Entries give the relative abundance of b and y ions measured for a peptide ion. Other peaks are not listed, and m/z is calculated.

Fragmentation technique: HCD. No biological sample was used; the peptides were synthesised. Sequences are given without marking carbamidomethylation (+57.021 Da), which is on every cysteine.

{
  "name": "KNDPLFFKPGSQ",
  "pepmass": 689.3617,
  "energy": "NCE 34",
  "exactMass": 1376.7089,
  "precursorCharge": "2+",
  "mass": [1249.621,1231.647,1144.615,1135.578,1020.551,990.541,923.499,862.446,810.414,715.377,663.346,616.327,568.309,544.300,516.278,510.779,462.253,455.225,405.711,388.183,358.172,291.130,243.145,234.108,147.076],
  "rel": [4,1,1,4,19,4,3,5,10,5,11,1,4,1,27,3,1,2,1,100,57,7,13,16,12],
  "assignment": ["y11","b11","b10","y10","y9","b8","y8","b7","y7","b6","y6","b11^2","b5","b9^2","y5","y9^2","y8^2","b4","y7^2","y4","b3","y3","b2","y2","y1"]
}

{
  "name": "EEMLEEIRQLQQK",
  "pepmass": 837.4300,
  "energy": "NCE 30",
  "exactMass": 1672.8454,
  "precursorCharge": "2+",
  "mass": [1527.747,1415.767,1399.689,1284.727,1271.630,1171.643,1158.546,1042.600,1030.487,913.558,800.474,772.909,764.377,761.302,708.387,700.348,644.373,642.867,632.260,586.325,521.804,516.314,503.217,403.230,390.133,275.171,259.092,147.113],
  "rel": [24,17,78,32,64,72,15,53,23,44,55,29,14,21,97,6,16,29,16,17,8,7,17,22,63,48,100,31],
  "assignment": ["b12","y11","b11","y10","b10","y9","b9","y8","b8","y7","y6","y12^2","b12^2","b6","y11^2","b11^2","y5","y10^2","b5","y9^2","y8^2","y4","b4","y3","b3","y2","b2","y1"]
}

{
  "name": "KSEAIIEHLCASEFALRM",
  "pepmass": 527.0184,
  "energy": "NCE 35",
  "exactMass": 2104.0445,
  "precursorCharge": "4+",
  "mass": [1021.568,908.484,808.393,771.425,766.392,734.859,670.337,637.349,626.821,591.303,529.298,511.287,490.281,454.745,447.227,419.243,416.214,319.178,306.159,245.644,216.134,150.058],
  "rel": [7,10,7,8,11,17,18,58,20,30,10,13,100,13,4,58,11,7,16,3,5,17],
  "assignment": ["b9","b8","b14^2","b7","y6","b13^2","b12^2","y5","b11^2","b10^2","b5","b9^2","y4","b8^2","b12^3","y3","b4","y5^2","y2","y4^2","b2","y1"]
}